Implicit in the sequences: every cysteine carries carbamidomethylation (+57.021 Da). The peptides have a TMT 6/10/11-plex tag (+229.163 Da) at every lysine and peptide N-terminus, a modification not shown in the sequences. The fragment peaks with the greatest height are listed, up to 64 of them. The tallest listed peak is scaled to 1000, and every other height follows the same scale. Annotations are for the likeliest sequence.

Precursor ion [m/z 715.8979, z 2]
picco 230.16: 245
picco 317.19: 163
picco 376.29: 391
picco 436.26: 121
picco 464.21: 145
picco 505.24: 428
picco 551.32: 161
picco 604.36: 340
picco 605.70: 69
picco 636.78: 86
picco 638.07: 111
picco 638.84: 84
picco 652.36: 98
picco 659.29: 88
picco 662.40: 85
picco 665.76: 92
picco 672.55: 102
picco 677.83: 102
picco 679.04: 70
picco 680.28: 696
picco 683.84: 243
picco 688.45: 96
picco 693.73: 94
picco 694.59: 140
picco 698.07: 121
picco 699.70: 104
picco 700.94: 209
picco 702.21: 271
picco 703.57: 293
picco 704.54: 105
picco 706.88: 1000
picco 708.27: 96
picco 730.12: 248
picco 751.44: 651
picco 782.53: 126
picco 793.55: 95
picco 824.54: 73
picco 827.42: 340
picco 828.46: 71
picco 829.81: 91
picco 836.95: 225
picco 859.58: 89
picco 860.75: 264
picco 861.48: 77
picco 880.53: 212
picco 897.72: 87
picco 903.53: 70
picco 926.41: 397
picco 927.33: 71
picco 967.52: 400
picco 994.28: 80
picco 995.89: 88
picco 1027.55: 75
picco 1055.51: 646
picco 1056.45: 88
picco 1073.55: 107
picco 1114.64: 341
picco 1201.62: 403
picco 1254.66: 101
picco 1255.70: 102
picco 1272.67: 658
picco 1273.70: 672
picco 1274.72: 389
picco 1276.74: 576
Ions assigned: 317.19 [b(1)], 376.29 [y(1)], 436.26 [a(2)], 464.21 [b(2)], 505.24 [y(2)], 551.32 [b(3)], 604.36 [y(3)], 652.36 [a(4)], 662.40 [b(4)-H2O], 680.28 [b(4)], 706.88 [parent-H2O^2], 751.44 [y(4)], 827.42 [b(5)], 828.46 [b(5) 13C], 880.53 [y(5)], 926.41 [b(6)], 927.33 [b(6) 13C], 967.52 [y(6)], 1027.55 [a(7)], 1055.51 [b(7)], 1056.45 [b(7) 13C], 1114.64 [y(7)]
Match: SFSEFVEK
Confidence: 99%
Could also be: -
Molecular formula: C61[13C]8H105N11[15N]2O19; Calculated monoisotopic mass: 1429.7859 Da; Mass error: -3.2 ppm; Explained intensity: 48%; Bond coverage: 7 of 7; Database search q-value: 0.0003; Measured neutral mass: 1429.781 Da

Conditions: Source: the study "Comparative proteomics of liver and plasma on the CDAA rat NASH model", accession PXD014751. Biological source: Rattus norvegicus. The sample: strain: Han Wistar (RjHan:WI); time: 12 weeks on diet; diet: CDAA and CSAA animals mixed in one TMT plex. Cleaved with trypsin. Note that the data were acquired on Orbitrap Fusion Lumos with CID fragmentation. The fragment scans are low resolution (about ±0.5 m/z).